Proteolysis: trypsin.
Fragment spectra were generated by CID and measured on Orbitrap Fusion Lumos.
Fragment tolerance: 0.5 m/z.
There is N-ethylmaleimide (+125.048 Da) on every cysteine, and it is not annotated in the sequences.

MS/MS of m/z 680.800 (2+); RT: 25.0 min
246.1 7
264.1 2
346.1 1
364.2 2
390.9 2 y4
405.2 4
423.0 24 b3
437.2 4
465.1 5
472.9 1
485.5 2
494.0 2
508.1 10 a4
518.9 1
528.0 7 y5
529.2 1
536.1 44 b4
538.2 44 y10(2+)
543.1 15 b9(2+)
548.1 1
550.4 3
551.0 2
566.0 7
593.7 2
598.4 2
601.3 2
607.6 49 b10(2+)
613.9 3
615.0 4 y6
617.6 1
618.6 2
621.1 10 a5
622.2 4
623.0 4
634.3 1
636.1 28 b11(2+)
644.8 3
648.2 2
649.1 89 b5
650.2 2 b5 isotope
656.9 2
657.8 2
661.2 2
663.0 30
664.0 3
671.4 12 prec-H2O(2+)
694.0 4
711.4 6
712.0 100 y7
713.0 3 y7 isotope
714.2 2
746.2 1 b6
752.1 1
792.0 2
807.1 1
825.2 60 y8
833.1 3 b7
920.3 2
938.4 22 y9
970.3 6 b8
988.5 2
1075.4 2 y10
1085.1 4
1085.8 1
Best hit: GCHILPSHDEGA
Match confidence: secure
Alternatives: none
PTMs: only the fixed ones; Monoisotopic mass: 1359.5877 Da; Bonds covered: 10 of 11; Source protein: Polymeric immunoglobulin receptor (Pigr, O70570); Location: 504-515; Measured neutral mass: 1359.585 Da; Termini: one end was not made by the enzyme